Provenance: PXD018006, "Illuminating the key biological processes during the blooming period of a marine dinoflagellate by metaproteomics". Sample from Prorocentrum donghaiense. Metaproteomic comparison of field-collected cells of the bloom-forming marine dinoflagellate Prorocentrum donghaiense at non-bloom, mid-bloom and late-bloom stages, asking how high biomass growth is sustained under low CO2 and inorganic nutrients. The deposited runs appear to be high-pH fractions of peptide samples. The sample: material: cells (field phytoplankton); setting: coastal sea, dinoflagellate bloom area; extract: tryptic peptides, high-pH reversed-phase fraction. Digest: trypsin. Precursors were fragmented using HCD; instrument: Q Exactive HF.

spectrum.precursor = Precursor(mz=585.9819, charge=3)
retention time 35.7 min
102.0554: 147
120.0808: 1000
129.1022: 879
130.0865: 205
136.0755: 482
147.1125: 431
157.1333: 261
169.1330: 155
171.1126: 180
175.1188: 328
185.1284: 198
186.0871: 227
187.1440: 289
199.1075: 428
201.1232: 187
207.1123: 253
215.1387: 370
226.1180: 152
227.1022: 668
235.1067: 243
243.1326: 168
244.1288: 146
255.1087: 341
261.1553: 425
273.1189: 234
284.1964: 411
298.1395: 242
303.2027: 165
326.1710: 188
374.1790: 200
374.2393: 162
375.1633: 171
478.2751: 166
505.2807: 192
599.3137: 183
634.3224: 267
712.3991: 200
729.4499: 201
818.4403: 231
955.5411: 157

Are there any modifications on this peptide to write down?
Nope.

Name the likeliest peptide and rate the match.
LKQDNLPEAIEMINK [99%]

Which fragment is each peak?
immonium E at 102.0554, y1-H2O at 129.1022, y1-NH3 at 130.0865, y1 at 147.1125, y2-NH3 at 244.1288, y2 at 261.1553, int. PEA at 298.1395, y3 at 374.2393, y4 at 505.2807, b5 at 599.3137, y5 at 634.3224, b6 at 712.3991, y7 at 818.4403

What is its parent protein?
Cell division cycle 5-like protein (PCOR1329_LOCUS43277, A0ABN9TXH6, Prorocentrum cordatum), residues 267 to 281.

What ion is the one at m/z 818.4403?
You are looking at y7 at m/z 818.4403, which corresponds to the last 7 residues (AIEMINK), charge 1+.

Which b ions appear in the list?
b5 and b6.